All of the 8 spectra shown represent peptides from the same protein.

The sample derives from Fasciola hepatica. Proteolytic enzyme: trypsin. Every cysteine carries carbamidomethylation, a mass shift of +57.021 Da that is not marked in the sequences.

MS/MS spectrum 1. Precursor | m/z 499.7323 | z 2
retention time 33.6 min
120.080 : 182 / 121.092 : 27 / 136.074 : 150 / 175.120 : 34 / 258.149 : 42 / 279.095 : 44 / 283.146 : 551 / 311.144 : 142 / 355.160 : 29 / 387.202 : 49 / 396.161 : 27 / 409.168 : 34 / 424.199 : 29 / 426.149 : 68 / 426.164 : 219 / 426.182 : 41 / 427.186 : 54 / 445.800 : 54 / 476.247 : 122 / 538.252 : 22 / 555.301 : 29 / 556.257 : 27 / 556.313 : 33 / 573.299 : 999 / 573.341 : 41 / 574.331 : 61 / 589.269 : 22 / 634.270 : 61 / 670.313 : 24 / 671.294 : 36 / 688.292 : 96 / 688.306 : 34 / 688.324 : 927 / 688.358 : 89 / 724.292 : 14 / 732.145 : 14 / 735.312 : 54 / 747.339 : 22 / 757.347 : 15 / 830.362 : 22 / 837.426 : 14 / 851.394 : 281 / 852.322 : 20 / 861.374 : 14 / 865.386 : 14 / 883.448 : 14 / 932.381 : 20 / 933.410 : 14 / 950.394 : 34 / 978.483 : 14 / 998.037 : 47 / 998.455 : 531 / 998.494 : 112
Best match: FYDPSNQK
ID confidence: 99%
What each peak is:
mz,ion
476.247,y4
573.299,y5
688.324,y6
851.394,y7
311.144,b2
426.164,b3
724.292,b6
258.149,y2-NH3
670.313,y6-H2O
671.294,y6-NH3
283.146,a2
998.455,precursor
279.095,internal-YD
120.080,immonium F
136.074,immonium Y

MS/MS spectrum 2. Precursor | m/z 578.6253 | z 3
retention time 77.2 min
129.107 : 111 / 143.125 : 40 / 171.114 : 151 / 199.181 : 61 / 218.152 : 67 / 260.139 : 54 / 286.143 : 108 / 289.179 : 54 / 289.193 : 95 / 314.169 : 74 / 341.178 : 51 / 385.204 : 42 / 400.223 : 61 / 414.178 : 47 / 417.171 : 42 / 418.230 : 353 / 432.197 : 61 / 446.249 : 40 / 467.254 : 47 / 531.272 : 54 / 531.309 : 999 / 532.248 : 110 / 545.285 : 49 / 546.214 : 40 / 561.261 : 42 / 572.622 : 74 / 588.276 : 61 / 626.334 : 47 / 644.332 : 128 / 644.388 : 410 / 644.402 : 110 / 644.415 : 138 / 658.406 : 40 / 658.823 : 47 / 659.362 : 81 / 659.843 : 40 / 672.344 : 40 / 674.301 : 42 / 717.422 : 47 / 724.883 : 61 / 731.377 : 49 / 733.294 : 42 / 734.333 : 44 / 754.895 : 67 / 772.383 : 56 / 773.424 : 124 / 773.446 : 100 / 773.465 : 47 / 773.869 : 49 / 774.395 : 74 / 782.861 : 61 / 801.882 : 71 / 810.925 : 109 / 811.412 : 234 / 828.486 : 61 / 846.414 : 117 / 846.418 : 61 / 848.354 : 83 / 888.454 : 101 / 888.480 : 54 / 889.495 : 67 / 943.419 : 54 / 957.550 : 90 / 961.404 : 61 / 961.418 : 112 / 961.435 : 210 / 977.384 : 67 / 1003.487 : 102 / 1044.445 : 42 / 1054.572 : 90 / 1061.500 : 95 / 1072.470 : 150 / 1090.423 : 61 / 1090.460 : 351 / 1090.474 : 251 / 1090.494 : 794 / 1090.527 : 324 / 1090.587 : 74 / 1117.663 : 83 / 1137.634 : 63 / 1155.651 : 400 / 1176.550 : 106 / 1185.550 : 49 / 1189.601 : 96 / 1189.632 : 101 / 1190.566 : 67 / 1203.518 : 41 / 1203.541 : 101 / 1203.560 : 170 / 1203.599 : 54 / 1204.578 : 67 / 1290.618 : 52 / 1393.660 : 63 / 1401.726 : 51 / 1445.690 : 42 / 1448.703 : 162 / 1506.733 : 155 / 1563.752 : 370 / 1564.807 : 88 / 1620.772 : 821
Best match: LGDMKVSDDEILEAAK
ID confidence: 99%
What each peak is:
mz,ion
218.152,y2
289.193,y3
418.230,y4
531.309,y5
644.402,y6
773.446,y7
888.480,y8
1003.487,y9
1090.527,y10
1189.601,y11
659.362,y12++
1448.703,y13
724.883,y13++
1563.752,y14
1620.772,y15
171.114,b2
286.143,b3
545.285,b5
644.332,b6
731.377,b7
846.414,b8
961.435,b9
1090.474,b10
1203.560,b11
658.823,b12++
1445.690,b13
400.223,y4-H2O
773.869,y14-NH3++
801.882,y15-H2O++
626.334,b6-H2O
314.169,b6-NH3++
943.419,b9-H2O
1072.470,b10-H2O
1185.550,b11-H2O
572.622,precursor-H2O+++

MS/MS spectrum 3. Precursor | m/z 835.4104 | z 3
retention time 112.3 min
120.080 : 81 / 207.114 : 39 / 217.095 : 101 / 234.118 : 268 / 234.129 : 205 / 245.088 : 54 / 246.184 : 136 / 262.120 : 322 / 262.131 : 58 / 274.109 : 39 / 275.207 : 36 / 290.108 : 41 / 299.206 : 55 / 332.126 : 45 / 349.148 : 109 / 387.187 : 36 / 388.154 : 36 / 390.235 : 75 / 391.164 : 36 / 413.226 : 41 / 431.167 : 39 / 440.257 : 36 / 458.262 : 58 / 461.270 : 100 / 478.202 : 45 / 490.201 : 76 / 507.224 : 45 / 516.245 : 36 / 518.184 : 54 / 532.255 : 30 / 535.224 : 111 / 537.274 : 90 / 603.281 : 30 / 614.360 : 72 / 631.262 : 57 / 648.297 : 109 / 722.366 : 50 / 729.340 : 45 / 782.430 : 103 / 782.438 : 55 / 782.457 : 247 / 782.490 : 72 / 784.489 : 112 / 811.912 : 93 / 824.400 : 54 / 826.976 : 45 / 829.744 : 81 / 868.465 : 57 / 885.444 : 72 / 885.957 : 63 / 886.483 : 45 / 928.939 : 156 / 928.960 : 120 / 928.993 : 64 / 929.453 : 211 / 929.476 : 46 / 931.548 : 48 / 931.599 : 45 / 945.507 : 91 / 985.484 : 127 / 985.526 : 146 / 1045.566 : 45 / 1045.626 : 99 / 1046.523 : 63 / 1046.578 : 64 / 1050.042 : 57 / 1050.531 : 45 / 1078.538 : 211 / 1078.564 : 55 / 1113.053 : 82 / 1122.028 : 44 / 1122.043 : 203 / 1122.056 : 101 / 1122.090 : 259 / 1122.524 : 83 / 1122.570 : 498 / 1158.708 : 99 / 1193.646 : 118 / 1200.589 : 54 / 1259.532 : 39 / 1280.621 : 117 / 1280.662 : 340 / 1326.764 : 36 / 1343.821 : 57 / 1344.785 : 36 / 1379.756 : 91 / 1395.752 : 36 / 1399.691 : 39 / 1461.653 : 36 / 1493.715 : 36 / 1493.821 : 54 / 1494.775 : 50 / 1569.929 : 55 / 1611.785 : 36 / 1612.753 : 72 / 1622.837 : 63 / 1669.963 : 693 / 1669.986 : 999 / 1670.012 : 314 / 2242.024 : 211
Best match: NFSGEISFENVSFTYPARPDVK
ID confidence: 99%
What each peak is:
mz,ion
246.184,y2
458.262,y4
614.360,y5
782.457,y7
945.507,y8
1046.578,y9
1193.646,y10
1280.662,y11
1379.756,y12
1622.837,y14
811.912,y14++
885.444,y15++
928.960,y16++
1050.042,y18++
1078.538,y19++
1122.056,y20++
262.120,b2
349.148,b3
535.224,b5
648.297,b6
440.257,y4-H2O
1113.053,y20-H2O++
245.088,b2-NH3
332.126,b3-NH3
518.184,b5-NH3
631.262,b6-NH3
2242.024,b20-NH3
507.224,a5
829.744,precursor-NH3+++
387.187,internal-SGEI
391.164,internal-FEN
120.080,immonium F

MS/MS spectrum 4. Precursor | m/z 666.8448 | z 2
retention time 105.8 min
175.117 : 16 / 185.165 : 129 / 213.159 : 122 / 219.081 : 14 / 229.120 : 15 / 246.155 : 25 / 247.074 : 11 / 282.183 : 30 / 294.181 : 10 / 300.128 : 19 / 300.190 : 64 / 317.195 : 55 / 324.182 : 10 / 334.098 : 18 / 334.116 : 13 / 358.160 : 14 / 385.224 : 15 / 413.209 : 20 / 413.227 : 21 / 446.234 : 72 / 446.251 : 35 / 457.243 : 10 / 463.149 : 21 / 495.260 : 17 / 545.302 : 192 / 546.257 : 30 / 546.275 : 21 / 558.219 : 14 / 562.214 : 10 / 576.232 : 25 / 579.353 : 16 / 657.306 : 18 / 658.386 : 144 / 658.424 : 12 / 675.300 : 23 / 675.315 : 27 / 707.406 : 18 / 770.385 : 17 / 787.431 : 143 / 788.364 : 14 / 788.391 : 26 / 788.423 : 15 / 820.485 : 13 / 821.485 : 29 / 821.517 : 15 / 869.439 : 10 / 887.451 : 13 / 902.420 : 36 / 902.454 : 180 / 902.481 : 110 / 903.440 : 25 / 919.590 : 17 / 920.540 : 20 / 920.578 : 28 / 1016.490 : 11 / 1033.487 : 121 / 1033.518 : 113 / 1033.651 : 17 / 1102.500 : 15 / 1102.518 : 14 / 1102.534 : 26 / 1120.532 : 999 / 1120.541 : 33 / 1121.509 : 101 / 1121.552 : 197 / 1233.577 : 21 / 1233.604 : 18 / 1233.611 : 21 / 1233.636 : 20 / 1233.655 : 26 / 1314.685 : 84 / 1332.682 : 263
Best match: VLSMDEIVEAAR
ID confidence: 99%
What each peak is:
mz,ion
175.117,y1
246.155,y2
317.195,y3
446.234,y4
545.302,y5
658.386,y6
787.431,y7
902.454,y8
1033.487,y9
1120.532,y10
1233.611,y11
213.159,b2
300.190,b3
546.257,b5
675.300,b6
788.391,b7
887.451,b8
1016.490,b9
1102.518,y10-H2O
282.183,b3-H2O
869.439,b8-H2O
185.165,a2
1332.682,precursor
219.081,internal-SM
247.074,internal-MD
358.160,internal-DEI
463.149,internal-SMDE

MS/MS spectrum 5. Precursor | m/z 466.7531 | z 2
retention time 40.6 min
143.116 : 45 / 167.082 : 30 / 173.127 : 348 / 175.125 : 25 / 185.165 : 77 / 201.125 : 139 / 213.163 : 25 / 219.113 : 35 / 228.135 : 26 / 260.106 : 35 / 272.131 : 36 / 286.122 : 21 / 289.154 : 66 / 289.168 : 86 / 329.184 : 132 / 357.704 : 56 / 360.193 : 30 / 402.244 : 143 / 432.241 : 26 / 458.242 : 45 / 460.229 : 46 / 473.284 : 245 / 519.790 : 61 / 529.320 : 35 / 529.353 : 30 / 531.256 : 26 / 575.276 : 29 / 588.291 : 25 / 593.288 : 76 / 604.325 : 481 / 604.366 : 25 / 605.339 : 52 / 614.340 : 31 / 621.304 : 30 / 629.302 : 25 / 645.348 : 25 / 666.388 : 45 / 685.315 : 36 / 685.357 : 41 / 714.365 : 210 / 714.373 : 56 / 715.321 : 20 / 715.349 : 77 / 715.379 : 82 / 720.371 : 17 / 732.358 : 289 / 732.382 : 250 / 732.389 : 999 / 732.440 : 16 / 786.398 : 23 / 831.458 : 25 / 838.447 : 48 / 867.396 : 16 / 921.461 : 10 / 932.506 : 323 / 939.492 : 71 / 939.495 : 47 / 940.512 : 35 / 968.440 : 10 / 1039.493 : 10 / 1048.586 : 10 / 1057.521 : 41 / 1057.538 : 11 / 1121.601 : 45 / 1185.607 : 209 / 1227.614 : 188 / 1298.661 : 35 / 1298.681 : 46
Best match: TVQMALNR
ID confidence: 99%
What each peak is:
mz,ion
289.168,y2
402.244,y3
473.284,y4
604.325,y5
732.382,y6
831.458,y7
201.125,b2
329.184,b3
460.229,b4
531.256,b5
272.131,y2-NH3
715.349,y6-NH3
173.127,a2
458.242,precursor-NH3++
932.506,precursor

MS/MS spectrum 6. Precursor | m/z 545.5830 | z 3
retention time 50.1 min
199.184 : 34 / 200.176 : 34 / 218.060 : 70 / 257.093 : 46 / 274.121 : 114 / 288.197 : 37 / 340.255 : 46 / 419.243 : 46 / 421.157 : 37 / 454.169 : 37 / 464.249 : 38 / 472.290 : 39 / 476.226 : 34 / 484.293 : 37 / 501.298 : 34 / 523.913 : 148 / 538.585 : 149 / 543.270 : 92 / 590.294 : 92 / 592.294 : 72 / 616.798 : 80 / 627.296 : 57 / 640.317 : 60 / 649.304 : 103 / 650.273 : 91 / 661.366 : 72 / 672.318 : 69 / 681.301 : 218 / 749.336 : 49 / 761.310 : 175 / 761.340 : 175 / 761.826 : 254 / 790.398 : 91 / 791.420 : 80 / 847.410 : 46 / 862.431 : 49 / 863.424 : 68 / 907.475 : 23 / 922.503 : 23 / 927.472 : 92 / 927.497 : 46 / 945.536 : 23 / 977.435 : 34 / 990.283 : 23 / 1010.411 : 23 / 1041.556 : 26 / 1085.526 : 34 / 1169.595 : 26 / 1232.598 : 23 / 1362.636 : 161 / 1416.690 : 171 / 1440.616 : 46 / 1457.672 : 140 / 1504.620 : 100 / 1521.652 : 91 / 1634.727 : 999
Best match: ICEM[+15.9949]GTHEELMLR
ID confidence: 99%
What each peak is:
mz,ion
288.197,y2
419.243,y3
661.366,y5
790.398,y6
927.472,y7
464.249,y7++
1085.526,y9
543.270,y9++
1232.598,y10
616.798,y10++
681.301,y11++
1521.652,y12
761.340,y12++
274.121,b2
672.318,y11-H2O++
1504.620,y12-NH3
1634.727,precursor

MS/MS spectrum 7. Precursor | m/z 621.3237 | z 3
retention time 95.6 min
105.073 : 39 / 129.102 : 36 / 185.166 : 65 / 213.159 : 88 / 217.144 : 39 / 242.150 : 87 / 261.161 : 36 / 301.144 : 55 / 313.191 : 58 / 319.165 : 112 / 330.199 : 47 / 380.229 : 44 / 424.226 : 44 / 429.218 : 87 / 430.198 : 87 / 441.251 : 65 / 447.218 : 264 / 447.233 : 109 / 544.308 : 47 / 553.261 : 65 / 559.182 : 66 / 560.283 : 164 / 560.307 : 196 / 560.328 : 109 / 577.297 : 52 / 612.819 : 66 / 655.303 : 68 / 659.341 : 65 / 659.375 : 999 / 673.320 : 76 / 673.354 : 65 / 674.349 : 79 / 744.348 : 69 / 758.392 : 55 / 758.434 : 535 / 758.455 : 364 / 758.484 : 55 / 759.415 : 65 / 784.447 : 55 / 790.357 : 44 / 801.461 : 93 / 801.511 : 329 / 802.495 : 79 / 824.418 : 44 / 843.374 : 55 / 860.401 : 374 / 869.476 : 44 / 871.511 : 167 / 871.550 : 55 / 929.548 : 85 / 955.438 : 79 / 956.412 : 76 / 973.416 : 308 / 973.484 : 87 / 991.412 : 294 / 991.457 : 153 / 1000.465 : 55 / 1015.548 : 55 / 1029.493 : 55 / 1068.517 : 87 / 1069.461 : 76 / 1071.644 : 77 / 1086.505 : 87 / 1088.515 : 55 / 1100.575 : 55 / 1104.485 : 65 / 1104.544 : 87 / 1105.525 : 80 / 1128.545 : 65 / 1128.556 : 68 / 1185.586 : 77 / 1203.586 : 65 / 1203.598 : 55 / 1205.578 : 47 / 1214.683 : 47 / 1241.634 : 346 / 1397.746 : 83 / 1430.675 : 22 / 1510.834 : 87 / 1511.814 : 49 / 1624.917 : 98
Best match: LTTVENSDMIVVIQDGK
ID confidence: 99%
What each peak is:
mz,ion
319.165,y3
447.218,y4
560.307,y5
659.375,y6
758.434,y7
871.511,y8
824.418,y15++
544.308,b5
860.401,b8
991.457,b9
1104.544,b10
1203.598,b11
129.102,y1-H2O
430.198,y4-NH3
1100.575,y10-NH3
1430.675,y13-NH3
843.374,b8-NH3
973.416,b9-H2O
1086.505,b10-H2O
1185.586,b11-H2O
1397.746,b13-H2O
185.166,internal-IV-CO
213.159,internal-IV
242.150,internal-IQ

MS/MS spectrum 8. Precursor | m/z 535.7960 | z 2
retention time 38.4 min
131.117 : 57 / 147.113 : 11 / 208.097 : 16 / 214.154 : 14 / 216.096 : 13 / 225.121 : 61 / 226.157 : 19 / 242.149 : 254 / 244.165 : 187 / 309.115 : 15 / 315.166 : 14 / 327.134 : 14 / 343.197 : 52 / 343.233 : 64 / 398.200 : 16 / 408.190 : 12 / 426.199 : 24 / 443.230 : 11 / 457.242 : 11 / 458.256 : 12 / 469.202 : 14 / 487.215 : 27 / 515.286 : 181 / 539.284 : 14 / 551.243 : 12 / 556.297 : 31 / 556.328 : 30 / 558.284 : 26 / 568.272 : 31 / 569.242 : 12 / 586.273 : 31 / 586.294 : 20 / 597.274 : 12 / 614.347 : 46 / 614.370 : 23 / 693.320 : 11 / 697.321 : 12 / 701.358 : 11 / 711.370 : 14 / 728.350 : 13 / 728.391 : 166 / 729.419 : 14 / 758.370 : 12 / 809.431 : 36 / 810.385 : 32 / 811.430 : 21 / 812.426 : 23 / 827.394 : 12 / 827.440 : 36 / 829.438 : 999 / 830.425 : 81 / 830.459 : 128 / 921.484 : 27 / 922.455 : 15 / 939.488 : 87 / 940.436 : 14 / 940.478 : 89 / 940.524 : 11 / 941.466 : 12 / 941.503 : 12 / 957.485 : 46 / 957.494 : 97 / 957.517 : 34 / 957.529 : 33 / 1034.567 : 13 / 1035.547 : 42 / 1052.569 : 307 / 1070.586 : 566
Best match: IQTNVGDVPK
ID confidence: 99%
What each peak is:
mz,ion
147.113,y1
244.165,y2
343.233,y3
458.256,y4
515.286,y5
614.347,y6
728.391,y7
829.438,y8
957.494,y9
242.149,b2
343.197,b3
457.242,b4
728.350,b7
827.440,b8
711.370,y7-NH3
811.430,y8-H2O
812.426,y8-NH3
939.488,y9-H2O
940.478,y9-NH3
225.121,b2-NH3
539.284,b5-NH3
810.385,b8-NH3
214.154,a2
1070.586,precursor
216.096,internal-TN
315.166,internal-TNV

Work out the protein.
ATP-binding cassette sub-family B member (D915_001064, A0A4E0RJ38).

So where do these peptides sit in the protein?
NFSGEISFENVSFTYPARPDVK (104-125), LGDMKVSDDEILEAAK (207-222), TVQMALNR (285-292), ICEMGTHEELMLR (323-335), IQTNVGDVPK (734-743), FYDPSNQK (801-808), VLSMDEIVEAAR (859-870), LTTVENSDMIVVIQDGK (954-970).

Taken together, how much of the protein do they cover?
11% of the protein: 106 of 998 residues.